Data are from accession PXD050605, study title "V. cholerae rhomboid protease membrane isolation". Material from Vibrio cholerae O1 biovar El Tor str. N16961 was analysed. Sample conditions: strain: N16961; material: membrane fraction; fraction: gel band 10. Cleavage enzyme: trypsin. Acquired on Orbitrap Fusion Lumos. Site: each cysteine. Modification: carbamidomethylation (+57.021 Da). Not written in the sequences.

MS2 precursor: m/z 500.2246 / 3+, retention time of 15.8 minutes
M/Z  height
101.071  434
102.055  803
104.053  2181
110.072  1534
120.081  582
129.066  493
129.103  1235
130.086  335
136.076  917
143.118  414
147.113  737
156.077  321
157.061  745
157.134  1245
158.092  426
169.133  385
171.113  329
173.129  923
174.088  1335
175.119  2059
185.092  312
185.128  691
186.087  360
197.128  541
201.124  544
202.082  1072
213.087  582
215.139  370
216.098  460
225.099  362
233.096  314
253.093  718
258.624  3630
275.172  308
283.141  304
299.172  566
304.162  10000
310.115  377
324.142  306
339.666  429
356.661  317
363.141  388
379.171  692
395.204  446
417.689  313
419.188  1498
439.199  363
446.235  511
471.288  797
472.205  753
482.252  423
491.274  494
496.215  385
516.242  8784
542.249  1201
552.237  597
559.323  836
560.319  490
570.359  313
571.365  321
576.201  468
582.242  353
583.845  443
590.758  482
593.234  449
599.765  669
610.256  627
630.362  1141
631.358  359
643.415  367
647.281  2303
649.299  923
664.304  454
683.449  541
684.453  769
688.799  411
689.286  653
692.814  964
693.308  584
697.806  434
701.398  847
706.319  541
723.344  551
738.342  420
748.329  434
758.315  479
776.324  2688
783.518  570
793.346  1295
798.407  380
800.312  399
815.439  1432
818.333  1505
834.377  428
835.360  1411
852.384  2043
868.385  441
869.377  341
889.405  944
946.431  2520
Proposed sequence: NSVDHGIEMPDER
How sure: 99%
Competing matches: none
Modifications: none
Formula: C60H95N19O24S
Calculated monoisotopic mass: 1497.6518 Da
Precursor mass error: +0.1 ppm
Protein match: Chemotaxis protein CheA (VC_2063, Q9KQD7)
Position in protein: 511-523
Species: Vibrio cholerae
Observed mass: 1497.652 Da
Order not shown by the fragments: none
Identified fragments: y2 304.162 | y4 516.242 | y4^2+ 258.624 | y6 776.324 | y8 946.431 | y5 647.281 | imm(M) 104.053 | y1 175.119 | b8 852.384 | imm(H) 110.072 | y3 419.188 | b8-NH3 835.360 | a2 174.088 | y9^2+ 542.249 | b2 202.082 | y12^2+ 692.814 | y7 889.405 | y11^2+ 649.299 | imm(E) 102.055 | internal-DH 253.093 | y10^2+ 599.765 | b6 610.256 | internal-PD 213.087 | b7 723.344 | b7-NH3 706.319 | y10-H2O^2+ 590.758 | y6-H2O 758.315 | b6-NH3 593.234 | b8-H2O 834.377 | y1-NH3 158.092 | internal-GI-CO 143.118 | internal-DHG 310.115 | internal-DH-CO 225.099 | internal-GI 171.113 | b8-H2O^2+ 417.689 | internal-PD-CO 185.092 | y5^2+ 324.142 | b3-H2O 283.141